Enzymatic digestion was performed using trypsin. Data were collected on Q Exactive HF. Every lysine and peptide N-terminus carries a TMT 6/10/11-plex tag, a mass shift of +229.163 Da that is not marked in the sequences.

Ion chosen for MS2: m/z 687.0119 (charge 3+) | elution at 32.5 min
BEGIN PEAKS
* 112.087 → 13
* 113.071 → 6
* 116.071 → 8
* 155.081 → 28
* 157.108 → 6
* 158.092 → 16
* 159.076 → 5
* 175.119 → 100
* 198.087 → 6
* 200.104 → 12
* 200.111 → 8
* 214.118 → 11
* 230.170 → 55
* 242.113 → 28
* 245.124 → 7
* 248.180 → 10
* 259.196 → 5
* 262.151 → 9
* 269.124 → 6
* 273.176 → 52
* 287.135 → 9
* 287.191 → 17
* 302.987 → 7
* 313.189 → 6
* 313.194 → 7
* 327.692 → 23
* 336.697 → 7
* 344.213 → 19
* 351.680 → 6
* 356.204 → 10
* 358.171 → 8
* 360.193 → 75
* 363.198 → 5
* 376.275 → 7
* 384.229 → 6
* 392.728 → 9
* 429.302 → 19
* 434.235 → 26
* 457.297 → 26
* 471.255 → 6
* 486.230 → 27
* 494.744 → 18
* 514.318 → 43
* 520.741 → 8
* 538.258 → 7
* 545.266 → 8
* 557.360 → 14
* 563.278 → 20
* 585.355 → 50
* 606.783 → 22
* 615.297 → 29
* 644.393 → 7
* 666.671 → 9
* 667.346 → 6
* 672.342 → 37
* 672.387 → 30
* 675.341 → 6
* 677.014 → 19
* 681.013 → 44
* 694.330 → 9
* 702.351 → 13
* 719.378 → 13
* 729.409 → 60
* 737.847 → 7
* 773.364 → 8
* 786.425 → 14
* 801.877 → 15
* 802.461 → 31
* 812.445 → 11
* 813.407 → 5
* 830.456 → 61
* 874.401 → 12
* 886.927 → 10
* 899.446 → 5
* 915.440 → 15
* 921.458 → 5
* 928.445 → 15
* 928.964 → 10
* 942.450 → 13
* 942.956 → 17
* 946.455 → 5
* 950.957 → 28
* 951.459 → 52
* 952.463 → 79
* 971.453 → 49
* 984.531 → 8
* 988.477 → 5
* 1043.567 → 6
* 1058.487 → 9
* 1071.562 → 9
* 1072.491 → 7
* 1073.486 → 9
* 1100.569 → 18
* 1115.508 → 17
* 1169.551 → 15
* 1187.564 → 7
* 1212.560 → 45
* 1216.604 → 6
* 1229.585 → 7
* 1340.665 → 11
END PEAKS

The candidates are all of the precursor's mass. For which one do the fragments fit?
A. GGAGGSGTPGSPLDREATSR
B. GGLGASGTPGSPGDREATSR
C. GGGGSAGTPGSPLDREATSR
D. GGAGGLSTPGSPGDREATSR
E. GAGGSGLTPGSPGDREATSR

B

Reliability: 0.99
Fragment ions:
- y1, 175.12
- y6^2, 360.19
- b8, 830.46
- b7, 729.41
- intact tag, 230.17
- b5, 585.36
- y9-NH3, 971.45
- y12-NH3, 1212.56
- precursor-H2O^3, 681.01
- b4, 514.32
- a8, 802.46
- b6, 672.39
- y12^2, 615.30
- int PG, 155.08
- int PGS, 242.11
- y9-NH3^2, 486.23
- b3, 457.30
- y4, 434.24
- y12-NH3^2, 606.78
- y5, 563.28
- a3, 429.30
- b2, 344.21
- y9^2, 494.74
- y11-NH3, 1115.51
- b1, 287.19
- y1-NH3, 158.09
- y17^2, 801.88
- a5, 557.36
- immonium R-NH3, 112.09
- y6, 719.38
- y6-NH3, 702.35
- y8-NH3, 874.40
- b14, 1340.67
- b8-H2O, 812.45
- y19^2, 886.93
- b11, 1071.56
- y2, 262.15
- y10-NH3, 1058.49
- y14^2, 694.33
- b10, 984.53
- y16^2, 773.36
- y5-H2O, 545.27
- y2-NH3, 245.12
- y12, 1229.59
- y10^2, 538.26
- y15^2, 737.85
- a6, 644.39
- y1-H2O, 157.11
- y6-NH3^2, 351.68
- a11, 1043.57
- y3, 363.20
- a1, 259.20
- y9, 988.48
- int AS, 159.08
- b18^2, 899.45
- b16^2, 813.41